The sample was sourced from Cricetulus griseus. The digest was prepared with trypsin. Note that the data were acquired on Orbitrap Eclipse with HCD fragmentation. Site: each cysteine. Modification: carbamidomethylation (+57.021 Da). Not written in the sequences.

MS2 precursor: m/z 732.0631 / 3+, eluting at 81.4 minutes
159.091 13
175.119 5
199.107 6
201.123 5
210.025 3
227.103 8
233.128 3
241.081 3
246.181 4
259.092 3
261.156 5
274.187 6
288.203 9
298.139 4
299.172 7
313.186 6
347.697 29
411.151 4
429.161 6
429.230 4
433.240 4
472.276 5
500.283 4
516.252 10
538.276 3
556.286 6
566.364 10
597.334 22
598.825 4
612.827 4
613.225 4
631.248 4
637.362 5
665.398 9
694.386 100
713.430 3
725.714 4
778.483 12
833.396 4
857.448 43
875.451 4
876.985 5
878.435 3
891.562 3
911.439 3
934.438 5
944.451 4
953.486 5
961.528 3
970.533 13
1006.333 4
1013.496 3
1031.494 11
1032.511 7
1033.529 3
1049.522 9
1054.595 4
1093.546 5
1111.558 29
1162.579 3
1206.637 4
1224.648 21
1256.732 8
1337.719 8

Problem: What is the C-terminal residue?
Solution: The residue is arginine (R).

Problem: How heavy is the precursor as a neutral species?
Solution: 2193.167 Da = 3 × (m/z − 1.00728).

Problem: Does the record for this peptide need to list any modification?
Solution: No modifications to list.

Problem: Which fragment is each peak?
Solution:
175.119,y1 +R
274.187,y2 +V
500.283,y4 +PE
597.334,y5 +P
299.172,y5 2+
694.386,y6 +P
347.697,y6 2+
857.448,y7 +Y
429.230,y7 2+
970.533,y8 +I
259.092,b2 +EE
631.248,b6
1111.558,b11
556.286,b11 2+
1224.648,b12 +I
612.827,b12 2+
1337.719,b13 +I
241.081,b2-H2O
429.161,b4-H2O
1093.546,b11-H2O
1206.637,b12-H2O
199.107,int TP
227.103,int PE
313.186,int PSK

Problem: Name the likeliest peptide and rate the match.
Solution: EESTPSKPVVGIIYPPPEVR [99%]

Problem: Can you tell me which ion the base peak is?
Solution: The annotation at m/z 694.386 is y6, which stands for the last 6 residues (PPPEVR), charge 1+.